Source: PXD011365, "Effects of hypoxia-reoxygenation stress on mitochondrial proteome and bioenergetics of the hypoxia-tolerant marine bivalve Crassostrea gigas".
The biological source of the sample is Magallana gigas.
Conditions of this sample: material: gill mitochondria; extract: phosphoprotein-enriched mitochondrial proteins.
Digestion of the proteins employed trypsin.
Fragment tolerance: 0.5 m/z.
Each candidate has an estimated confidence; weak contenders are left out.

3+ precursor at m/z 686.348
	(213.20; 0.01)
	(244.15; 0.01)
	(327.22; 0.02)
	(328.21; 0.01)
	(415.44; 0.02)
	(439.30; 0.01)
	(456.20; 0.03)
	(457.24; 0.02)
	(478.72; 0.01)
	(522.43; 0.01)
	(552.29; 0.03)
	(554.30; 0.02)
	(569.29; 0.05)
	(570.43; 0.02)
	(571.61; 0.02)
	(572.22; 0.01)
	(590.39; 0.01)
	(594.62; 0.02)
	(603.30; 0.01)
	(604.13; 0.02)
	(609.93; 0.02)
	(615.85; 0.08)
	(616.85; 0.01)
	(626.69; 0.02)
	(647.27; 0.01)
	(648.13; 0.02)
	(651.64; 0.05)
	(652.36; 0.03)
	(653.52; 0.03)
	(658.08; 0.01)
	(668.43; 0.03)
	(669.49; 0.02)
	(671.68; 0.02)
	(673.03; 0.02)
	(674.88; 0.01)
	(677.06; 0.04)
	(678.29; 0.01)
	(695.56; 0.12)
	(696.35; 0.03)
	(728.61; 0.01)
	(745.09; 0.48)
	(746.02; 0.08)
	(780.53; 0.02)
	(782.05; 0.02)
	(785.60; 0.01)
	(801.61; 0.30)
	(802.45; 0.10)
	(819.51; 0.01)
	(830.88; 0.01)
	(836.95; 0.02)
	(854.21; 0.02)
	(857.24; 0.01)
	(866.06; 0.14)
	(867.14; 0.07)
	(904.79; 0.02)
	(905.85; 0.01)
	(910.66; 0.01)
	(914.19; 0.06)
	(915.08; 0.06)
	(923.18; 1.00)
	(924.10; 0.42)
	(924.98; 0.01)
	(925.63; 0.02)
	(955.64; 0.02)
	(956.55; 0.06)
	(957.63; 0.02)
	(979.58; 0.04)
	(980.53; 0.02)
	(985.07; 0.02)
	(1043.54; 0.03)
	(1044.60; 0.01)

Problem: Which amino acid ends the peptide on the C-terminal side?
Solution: The residue is arginine (R).

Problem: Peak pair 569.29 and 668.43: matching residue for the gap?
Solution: gap=99.14; residue=valine (V); residue mass=99.07

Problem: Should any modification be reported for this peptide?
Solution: Modifications to report: none.

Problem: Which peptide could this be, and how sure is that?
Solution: VLNELVSDYEDLLNQHR
Confidence: 99%
Could also be: none in contention

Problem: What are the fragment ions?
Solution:
923.18	y15²⁺
745.09	y12²⁺
801.61	y13²⁺
866.06	y14²⁺
695.56	y11²⁺
615.85	y15³⁺
569.29	b5
979.58	y16²⁺
552.29	b5-NH3
668.43	b6
456.20	b4
570.43	b5 13C
554.30	y4

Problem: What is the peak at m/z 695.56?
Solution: The m/z 695.56 peak is y11²⁺, meaning the last 11 residues (SDYEDLLNQHR), charge 2+.